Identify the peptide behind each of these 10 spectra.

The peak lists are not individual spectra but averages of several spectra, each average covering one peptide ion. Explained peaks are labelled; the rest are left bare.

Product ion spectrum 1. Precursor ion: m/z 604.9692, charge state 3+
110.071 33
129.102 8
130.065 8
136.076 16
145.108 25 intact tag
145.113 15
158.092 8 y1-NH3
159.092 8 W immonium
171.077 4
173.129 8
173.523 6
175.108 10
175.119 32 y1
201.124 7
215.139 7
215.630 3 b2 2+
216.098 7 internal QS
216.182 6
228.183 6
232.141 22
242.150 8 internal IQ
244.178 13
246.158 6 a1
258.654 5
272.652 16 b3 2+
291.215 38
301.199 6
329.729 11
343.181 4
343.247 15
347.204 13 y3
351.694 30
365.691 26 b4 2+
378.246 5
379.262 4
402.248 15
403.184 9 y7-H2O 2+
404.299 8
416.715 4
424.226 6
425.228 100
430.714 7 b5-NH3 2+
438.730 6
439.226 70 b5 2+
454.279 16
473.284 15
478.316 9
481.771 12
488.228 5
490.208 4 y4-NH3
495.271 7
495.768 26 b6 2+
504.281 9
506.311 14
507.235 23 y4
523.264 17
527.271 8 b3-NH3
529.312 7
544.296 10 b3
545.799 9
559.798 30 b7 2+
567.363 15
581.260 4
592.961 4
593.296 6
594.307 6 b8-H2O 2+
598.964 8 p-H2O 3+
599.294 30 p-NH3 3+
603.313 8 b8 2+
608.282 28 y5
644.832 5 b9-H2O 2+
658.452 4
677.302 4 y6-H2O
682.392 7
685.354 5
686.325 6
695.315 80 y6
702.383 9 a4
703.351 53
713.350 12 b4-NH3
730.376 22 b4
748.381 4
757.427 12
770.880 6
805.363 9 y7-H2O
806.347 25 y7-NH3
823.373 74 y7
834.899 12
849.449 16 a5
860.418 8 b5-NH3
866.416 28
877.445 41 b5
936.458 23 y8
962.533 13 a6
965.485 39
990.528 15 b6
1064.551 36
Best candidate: (+144.10)-ERNWFIQSTC(+57.02)ATR
Est. probability: 0.98
Modifications: an iTRAQ 4-plex tag on the N-terminus and carbamidomethylation on C10

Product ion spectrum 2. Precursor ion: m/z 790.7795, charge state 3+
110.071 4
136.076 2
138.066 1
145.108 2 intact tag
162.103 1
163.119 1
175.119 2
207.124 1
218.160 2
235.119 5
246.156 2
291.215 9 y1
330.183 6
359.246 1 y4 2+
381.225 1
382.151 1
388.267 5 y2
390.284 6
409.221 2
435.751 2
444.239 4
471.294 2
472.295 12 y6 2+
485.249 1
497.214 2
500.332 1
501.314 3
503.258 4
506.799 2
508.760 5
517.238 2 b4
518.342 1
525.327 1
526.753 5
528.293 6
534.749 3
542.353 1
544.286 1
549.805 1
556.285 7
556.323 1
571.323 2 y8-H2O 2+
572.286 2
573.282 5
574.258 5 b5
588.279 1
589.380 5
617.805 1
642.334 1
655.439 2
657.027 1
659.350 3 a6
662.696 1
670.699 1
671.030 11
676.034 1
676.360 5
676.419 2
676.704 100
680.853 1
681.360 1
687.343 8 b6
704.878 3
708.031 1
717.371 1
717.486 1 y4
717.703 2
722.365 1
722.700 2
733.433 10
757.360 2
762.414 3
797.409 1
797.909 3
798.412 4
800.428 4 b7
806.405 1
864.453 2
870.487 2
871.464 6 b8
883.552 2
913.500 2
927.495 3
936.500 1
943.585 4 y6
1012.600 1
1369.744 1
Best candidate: (+144.10)-DAGEGLLAVQITDPEGK(+144.10)PK(+144.10)
Est. probability: 0.99
Modifications: an iTRAQ 4-plex tag on the N-terminus, an iTRAQ 4-plex tag on K17 and an iTRAQ 4-plex tag on K19

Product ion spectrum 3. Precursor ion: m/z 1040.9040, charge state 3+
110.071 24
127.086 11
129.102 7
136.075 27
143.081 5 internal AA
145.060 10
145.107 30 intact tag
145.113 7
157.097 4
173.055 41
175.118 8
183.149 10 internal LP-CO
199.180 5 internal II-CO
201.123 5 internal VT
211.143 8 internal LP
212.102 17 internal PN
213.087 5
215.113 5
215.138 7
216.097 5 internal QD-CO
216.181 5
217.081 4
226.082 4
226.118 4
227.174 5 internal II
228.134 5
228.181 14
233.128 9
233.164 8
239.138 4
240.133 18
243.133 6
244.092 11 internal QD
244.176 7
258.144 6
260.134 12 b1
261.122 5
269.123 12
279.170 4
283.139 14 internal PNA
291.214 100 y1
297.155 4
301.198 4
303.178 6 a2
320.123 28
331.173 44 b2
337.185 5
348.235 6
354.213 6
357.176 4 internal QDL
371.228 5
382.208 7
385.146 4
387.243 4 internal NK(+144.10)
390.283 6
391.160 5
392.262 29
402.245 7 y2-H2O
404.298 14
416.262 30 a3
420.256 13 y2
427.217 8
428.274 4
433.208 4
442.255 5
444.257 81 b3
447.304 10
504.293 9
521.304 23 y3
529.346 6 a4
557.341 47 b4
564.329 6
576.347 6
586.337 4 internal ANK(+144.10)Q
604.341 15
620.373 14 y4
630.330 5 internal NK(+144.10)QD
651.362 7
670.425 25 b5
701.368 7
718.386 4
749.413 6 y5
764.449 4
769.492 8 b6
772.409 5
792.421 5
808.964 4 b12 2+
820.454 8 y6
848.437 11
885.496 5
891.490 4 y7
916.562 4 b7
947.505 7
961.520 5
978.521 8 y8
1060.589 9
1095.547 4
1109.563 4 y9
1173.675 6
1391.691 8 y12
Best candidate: (+144.10)-DAIILVFANK(+144.10)QDLPNAMSAAEVTEK(+144.10)
Est. probability: 0.99
Modifications: an iTRAQ 4-plex tag on the N-terminus, an iTRAQ 4-plex tag on K10 and an iTRAQ 4-plex tag on K25

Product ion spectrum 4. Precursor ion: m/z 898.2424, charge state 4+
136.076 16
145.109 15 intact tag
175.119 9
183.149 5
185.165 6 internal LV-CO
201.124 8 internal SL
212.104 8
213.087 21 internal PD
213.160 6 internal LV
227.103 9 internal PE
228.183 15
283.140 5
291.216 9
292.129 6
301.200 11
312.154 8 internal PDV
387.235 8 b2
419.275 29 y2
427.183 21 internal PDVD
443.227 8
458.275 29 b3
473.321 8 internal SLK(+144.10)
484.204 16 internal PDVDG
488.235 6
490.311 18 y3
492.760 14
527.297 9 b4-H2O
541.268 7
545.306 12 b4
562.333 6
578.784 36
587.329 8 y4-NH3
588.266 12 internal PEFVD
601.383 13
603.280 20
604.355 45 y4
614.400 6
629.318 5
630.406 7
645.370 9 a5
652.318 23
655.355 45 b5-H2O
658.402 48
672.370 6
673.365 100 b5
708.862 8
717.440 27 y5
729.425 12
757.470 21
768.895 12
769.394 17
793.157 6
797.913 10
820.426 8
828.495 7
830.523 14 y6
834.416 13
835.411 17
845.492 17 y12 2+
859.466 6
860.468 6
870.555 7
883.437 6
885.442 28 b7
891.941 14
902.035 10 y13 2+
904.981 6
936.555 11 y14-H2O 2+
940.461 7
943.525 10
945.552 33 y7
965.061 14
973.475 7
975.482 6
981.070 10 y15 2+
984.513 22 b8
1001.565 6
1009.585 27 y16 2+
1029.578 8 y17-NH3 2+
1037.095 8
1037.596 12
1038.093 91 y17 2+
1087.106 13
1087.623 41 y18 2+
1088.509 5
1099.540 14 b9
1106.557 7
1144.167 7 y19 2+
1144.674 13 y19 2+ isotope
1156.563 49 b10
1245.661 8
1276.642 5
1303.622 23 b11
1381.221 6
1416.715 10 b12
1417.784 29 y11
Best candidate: (+144.10)-ELASQPDVDGFLVGGASLK(+144.10)PEFVDIINAK(+144.10)Q
Est. probability: 0.99
Modifications: an iTRAQ 4-plex tag on the N-terminus, an iTRAQ 4-plex tag on K19 and an iTRAQ 4-plex tag on K29

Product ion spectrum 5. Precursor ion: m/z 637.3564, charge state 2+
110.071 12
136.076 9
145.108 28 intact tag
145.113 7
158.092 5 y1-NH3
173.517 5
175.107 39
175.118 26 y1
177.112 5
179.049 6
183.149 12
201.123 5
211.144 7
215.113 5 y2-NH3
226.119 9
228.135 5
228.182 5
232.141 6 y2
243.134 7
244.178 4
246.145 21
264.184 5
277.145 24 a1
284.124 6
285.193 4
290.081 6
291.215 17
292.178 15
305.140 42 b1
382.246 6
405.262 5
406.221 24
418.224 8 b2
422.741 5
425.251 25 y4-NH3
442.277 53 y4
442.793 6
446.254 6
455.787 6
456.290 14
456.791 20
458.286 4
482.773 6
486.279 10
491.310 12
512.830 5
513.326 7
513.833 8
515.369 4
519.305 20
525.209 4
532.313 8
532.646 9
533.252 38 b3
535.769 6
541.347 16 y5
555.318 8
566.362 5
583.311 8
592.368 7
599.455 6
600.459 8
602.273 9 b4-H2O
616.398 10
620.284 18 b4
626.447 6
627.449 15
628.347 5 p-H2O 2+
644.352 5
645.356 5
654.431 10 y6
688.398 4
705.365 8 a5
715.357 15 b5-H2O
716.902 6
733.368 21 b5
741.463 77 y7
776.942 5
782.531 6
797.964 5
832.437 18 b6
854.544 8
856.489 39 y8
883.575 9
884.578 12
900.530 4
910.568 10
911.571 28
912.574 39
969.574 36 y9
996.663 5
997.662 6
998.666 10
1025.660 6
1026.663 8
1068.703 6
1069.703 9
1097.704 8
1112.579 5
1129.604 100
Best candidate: (+144.10)-C(+57.02)IDSLVPIGR
Est. probability: 0.99
Modifications: an iTRAQ 4-plex tag on the N-terminus and carbamidomethylation on C1

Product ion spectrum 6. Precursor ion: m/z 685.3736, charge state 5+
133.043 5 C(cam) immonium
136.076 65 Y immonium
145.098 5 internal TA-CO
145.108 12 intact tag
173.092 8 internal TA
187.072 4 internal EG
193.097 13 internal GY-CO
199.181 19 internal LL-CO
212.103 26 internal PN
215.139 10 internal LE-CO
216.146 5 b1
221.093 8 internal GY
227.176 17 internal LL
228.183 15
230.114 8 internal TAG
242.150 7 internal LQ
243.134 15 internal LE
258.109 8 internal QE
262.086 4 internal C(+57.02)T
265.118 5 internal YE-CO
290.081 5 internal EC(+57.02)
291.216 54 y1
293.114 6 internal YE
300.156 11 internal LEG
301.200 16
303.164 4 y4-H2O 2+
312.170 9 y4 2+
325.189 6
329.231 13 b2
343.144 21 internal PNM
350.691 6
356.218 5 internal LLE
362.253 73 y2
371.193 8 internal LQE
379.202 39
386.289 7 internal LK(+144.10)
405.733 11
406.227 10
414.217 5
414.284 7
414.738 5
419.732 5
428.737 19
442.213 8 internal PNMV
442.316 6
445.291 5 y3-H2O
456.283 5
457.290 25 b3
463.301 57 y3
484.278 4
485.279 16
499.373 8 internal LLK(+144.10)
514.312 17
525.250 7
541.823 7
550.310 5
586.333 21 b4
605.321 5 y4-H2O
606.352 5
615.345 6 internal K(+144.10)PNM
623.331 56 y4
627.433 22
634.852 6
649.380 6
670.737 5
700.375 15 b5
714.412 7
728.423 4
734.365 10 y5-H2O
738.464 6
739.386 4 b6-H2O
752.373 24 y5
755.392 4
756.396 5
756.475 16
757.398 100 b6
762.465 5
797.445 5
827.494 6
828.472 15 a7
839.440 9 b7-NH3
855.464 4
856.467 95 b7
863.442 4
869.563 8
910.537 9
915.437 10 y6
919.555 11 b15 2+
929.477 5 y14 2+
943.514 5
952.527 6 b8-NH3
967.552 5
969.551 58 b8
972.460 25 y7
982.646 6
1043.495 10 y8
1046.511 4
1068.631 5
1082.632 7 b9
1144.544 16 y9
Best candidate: (+144.10)-ALQENGVLLEGALLK(+144.10)PNMVTAGYEC(+57.02)TAK(+144.10)
Est. probability: 0.99
Modifications: an iTRAQ 4-plex tag on the N-terminus, an iTRAQ 4-plex tag on K15, carbamidomethylation on C25 and an iTRAQ 4-plex tag on K28

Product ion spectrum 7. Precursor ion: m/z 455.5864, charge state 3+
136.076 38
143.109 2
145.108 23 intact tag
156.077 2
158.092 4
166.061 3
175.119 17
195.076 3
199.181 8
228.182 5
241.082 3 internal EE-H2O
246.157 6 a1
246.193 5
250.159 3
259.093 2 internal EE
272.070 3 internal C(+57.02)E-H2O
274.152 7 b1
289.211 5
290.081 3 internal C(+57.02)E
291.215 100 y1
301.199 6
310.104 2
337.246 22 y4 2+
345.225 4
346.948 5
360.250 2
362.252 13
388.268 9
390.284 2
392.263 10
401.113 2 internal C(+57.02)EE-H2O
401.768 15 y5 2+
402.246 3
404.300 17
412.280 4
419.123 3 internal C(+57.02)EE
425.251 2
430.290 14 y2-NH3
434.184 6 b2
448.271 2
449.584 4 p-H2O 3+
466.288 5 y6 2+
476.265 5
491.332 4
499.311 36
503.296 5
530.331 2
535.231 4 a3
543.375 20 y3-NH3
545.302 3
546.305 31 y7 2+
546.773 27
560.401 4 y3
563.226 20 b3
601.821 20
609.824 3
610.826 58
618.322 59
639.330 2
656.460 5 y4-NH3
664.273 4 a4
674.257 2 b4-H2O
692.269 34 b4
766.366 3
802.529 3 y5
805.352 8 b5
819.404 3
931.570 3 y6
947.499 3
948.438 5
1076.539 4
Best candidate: (+144.10)-EC(+57.02)EEIIRK(+144.10)
Est. probability: 0.99
Modifications: an iTRAQ 4-plex tag on the N-terminus, carbamidomethylation on C2 and an iTRAQ 4-plex tag on K8

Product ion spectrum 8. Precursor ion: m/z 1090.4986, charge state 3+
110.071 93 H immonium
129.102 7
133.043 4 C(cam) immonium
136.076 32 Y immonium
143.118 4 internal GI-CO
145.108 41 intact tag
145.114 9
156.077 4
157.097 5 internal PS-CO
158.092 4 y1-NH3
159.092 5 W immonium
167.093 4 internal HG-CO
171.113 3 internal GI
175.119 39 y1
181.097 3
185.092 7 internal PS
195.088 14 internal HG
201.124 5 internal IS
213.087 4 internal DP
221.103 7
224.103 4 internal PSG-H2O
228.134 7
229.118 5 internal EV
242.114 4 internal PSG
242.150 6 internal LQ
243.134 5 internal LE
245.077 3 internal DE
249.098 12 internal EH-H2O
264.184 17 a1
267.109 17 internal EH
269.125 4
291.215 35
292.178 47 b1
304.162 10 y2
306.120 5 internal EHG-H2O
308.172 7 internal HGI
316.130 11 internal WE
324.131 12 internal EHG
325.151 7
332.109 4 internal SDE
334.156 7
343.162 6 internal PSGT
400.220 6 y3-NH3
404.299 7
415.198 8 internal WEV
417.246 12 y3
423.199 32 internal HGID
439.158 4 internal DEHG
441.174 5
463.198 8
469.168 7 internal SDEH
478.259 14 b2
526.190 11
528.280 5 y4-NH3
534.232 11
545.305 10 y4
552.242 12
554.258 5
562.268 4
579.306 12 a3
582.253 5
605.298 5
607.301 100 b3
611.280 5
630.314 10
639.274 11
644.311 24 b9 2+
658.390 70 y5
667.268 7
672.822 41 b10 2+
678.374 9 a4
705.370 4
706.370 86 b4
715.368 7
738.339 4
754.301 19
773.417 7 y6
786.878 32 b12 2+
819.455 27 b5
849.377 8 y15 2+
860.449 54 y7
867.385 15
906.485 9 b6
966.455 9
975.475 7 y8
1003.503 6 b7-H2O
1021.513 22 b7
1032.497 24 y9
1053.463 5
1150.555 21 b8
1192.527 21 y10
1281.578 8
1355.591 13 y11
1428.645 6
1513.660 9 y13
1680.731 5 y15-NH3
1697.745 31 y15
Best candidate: (+144.10)-FWEVISDEHGIDPSGTYC(+57.02)GDSDLQLER
Est. probability: 0.99
Modifications: an iTRAQ 4-plex tag on the N-terminus and carbamidomethylation on C18

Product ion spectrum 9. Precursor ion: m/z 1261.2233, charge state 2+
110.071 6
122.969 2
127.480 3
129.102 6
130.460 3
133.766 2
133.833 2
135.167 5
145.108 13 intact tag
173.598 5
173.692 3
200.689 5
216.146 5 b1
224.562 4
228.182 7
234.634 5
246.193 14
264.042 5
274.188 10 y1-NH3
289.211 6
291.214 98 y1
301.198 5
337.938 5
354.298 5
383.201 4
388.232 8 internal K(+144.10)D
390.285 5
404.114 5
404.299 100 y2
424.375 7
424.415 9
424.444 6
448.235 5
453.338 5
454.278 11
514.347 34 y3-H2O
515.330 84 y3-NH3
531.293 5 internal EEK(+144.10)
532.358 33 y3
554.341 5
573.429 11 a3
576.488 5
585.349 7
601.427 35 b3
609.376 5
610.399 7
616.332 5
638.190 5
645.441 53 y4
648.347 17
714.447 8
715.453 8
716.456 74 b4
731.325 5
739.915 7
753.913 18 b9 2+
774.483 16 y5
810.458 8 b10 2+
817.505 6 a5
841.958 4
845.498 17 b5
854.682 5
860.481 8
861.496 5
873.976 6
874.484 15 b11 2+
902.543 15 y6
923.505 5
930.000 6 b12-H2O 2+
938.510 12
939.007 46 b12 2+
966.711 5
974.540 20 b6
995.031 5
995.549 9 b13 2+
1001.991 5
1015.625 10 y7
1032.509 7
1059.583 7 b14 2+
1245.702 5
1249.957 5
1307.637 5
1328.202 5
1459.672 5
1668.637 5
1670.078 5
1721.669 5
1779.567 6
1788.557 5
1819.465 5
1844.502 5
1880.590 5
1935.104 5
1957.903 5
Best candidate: (+144.10)-ALK(+144.10)DEEK(+144.10)MELQEIQLK(+144.10)
Est. probability: 0.99
Modifications: an iTRAQ 4-plex tag on the N-terminus, an iTRAQ 4-plex tag on K3, an iTRAQ 4-plex tag on K7 and an iTRAQ 4-plex tag on K16

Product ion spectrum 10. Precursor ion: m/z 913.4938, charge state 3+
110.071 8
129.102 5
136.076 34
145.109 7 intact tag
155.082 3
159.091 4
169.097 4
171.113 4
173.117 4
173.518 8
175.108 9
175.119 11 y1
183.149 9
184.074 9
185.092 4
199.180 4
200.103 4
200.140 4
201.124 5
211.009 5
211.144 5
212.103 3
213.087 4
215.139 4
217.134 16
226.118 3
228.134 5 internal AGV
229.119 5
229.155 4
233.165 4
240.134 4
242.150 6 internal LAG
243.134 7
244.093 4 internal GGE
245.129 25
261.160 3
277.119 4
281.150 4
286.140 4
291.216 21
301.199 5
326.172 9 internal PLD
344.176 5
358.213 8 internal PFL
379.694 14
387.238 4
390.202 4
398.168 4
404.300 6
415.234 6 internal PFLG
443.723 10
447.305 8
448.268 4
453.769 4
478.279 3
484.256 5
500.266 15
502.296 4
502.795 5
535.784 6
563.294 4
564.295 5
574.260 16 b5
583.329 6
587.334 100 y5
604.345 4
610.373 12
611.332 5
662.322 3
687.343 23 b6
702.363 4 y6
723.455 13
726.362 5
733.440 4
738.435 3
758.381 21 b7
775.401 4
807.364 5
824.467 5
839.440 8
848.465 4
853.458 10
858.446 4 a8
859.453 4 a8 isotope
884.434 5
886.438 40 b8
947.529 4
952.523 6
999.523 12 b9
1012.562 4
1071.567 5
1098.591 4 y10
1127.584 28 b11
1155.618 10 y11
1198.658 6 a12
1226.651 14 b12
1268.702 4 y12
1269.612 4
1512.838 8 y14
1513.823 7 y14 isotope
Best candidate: (+144.10)-GGGEELAQLAGVPFLGSVPLDPALMR
Est. probability: 0.99
Modifications: an iTRAQ 4-plex tag on the N-terminus

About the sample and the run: Sample from Plasmodium falciparum. Fragmentation: HCD.